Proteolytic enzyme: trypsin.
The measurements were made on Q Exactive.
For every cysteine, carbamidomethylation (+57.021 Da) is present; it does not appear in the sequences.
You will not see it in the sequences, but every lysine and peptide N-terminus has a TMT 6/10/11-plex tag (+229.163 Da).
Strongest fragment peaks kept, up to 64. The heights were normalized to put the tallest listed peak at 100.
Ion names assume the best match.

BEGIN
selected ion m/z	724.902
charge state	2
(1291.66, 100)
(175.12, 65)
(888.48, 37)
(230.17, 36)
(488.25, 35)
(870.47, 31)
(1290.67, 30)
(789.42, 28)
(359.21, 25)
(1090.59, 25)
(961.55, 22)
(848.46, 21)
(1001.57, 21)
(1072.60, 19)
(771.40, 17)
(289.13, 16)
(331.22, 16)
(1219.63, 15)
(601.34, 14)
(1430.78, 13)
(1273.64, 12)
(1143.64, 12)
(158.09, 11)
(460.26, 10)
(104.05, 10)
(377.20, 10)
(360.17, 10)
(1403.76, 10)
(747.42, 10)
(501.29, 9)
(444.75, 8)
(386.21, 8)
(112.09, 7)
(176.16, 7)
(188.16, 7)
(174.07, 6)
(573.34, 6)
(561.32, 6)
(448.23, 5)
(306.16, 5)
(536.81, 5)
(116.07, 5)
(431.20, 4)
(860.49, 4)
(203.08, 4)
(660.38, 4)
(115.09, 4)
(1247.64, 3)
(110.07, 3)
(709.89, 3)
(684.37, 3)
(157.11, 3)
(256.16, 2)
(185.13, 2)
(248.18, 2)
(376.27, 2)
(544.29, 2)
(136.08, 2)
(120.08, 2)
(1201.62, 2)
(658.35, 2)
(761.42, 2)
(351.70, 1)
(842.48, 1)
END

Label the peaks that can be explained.
- 175.12: y1
- 306.16: y2
- 448.23: y4
- 561.32: y5
- 660.38: y6
- 747.42: y7
- 848.46: y8
- 961.55: y9
- 1090.59: y10
- 359.21: b1
- 488.25: b2
- 601.34: b3
- 789.42: b5
- 888.48: b6
- 1001.57: b7
- 1072.60: b8
- 1143.64: b9
- 157.11: y1-H2O
- 158.09: y1-NH3
- 289.13: y2-NH3
- 360.17: y3-NH3
- 431.20: y4-NH3
- 544.29: y5-NH3
- 684.37: b4-H2O
- 771.40: b5-H2O
- 870.47: b6-H2O
- 331.22: a1
- 460.26: a2
- 573.34: a3
- 761.42: a5
- 860.49: a6
- 185.13: internal LA
- 203.08: internal AM
- 256.16: internal LAA
- 104.05: immonium M
- 112.09: immonium R-NH3
- 230.17: intact tag

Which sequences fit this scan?
EEITSVLAAMR, firm

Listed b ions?
b1, b2, b3, b5, b6, b7, b8 and b9.

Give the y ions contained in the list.
y1, y2, y4, y5, y6, y7, y8, y9 and y10.